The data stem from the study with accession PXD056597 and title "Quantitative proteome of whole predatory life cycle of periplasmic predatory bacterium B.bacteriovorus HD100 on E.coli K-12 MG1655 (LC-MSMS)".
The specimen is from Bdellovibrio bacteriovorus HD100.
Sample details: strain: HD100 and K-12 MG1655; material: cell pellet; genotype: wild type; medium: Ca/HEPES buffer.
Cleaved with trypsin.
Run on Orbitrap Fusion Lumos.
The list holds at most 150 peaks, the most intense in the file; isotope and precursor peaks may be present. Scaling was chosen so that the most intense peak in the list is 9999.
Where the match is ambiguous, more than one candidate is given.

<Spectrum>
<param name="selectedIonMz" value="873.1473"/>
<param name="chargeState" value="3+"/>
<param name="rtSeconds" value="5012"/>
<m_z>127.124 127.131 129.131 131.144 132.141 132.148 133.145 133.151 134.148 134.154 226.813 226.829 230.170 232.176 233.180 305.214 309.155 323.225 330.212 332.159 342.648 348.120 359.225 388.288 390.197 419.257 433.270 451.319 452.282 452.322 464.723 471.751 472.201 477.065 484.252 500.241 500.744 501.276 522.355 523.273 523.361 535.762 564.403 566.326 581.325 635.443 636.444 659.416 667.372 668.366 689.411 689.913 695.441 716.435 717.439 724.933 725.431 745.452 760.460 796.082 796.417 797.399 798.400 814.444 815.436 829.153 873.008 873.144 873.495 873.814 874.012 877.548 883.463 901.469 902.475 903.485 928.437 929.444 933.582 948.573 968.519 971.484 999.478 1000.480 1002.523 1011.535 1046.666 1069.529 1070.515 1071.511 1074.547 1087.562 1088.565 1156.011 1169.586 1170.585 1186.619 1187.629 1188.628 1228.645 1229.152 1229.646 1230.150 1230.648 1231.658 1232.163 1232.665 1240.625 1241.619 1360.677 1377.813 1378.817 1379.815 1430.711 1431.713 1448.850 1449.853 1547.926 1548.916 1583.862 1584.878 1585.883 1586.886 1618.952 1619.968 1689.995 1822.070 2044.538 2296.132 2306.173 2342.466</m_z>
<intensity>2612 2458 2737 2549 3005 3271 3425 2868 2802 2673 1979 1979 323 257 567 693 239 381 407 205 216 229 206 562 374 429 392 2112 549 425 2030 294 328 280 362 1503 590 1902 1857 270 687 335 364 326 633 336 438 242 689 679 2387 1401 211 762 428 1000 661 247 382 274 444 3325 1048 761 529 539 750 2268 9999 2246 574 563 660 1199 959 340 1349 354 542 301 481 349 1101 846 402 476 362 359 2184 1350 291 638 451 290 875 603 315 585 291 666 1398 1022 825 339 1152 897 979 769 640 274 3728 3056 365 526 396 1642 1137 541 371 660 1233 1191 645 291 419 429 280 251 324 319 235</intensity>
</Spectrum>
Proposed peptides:
1. [TMTpro]-FESEMAAVAPSFLK[TMTpro]PGTAR (confidence 0.99)
Modified residues: a TMTpro tag on the N-terminus and a TMTpro tag on K14
Elemental formula: C106[13C]14H191N25[15N]4O33S
Calculated monoisotopic mass: 2616.4231 Da
Error: -1.2 ppm
Intensity explained: 53%
Backbone bonds with an ion: 12 of 18
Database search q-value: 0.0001
Protein: Uncharacterized protein (Bd3066, Q6MIT2)
Residues: 212-230
Taxon: Bdellovibrio bacteriovorus
Precursor neutral mass: 2616.420 Da
Stretches of unproven order: P10-F12, P15-R19
Annotated peaks: 501.276 y5; 933.582 y6; 1046.666 y7; 1377.813 y10; 689.411 y10++; 1448.850 y11; 724.933 y11++; 1547.926 y12; 1618.952 y13; 1689.995 y14; 452.282 b1; 581.325 b2; 668.366 b3; 797.399 b4; 928.437 b5; 999.478 b6; 1070.515 b7; 1169.586 b8; 1240.625 b9; 484.252 y5-NH3; 971.484 a6; 873.144 prec+++; 332.159 internal-PSF; 348.120 internal-SEM; 877.548 internal-PSFLK[TMTpro]; 305.214 cleaved tag; 127.124 tag reporter; 127.131 tag reporter; 129.131 tag reporter; 131.144 tag reporter; 132.141 tag reporter; 132.148 tag reporter; 133.145 tag reporter; 133.151 tag reporter; 134.148 tag reporter; 134.154 tag reporter; 689.913 y10++ iso1; 725.431 y11++ iso1; 798.400 b4 iso1; 929.444 b5 iso1; 1000.480 b6 iso1; 1071.511 b7 iso1; 1170.585 b8 iso1; 1241.619 b9 iso1; 1378.817 y10 iso1; 1379.815 y10 iso2; 1449.853 y11 iso1; 1619.968 y13 iso1